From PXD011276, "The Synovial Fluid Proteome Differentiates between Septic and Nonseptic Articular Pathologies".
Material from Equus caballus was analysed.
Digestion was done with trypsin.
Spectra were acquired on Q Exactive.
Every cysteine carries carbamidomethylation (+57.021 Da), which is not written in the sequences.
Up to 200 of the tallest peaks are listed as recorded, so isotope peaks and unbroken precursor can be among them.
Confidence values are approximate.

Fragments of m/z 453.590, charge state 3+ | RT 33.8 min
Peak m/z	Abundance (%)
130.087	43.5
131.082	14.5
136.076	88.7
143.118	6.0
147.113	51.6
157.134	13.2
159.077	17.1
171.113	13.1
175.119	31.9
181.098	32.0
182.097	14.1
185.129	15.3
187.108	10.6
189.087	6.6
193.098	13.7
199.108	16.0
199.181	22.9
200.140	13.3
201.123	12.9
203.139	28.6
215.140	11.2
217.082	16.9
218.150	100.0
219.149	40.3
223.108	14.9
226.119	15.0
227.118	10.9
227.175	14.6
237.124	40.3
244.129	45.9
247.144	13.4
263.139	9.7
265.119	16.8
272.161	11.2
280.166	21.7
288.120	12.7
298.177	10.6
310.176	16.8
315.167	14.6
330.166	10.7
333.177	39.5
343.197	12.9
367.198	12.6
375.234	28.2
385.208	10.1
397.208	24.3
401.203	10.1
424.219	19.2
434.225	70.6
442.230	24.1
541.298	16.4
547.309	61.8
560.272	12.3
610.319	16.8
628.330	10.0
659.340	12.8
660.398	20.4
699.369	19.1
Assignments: 147.113 [y1] | 218.150 [y2] | 333.177 [y3] | 434.225 [y4] | 547.309 [y5] | 660.398 [y6] | 244.129 [b2] | 442.230 [b4] | 541.298 [b5] | 628.330 [b6] | 699.369 [b7] | 130.087 [y1-NH3] | 200.140 [y2-H2O] | 201.123 [y2-NH3] | 315.167 [y3-H2O] | 226.119 [b2-H2O] | 424.219 [b4-H2O] | 610.319 [b6-H2O] | 131.082 [internal-SA-CO] | 157.134 [internal-AL-CO] | 159.077 [internal-SA] | 171.113 [internal-PT-CO] | 181.098 [internal-PT-H2O] | 185.129 [internal-AL] | 187.108 [internal-VS] | 189.087 [internal-TD-CO] | 199.108 [internal-PT] | 199.181 [internal-LI-CO] | 215.140 [internal-IT] | 217.082 [internal-TD] | 227.175 [internal-LI] | 272.161 [internal-SAL] | 280.166 [internal-PTV-H2O] | 288.120 [internal-TDA] | 298.177 [internal-PTV] | 330.166 [internal-ITD] | 385.208 [internal-PTVS] | 401.203 [internal-ITDA]
Peptide: KDPTVSALITDAK
Match probability: 0.99
Mods: none; Molecular formula: C59H103N15O21; Explained intensity: 66%; Cleavages seen: 10 of 12; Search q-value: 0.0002; From protein: Glutathione S-transferase omega (GSTO1, A0A5F5PNA8); Taxon: Equus caballus; Measured neutral mass: 1357.748 Da; Order not fixed by the main ion series: K1-D2, P3-T4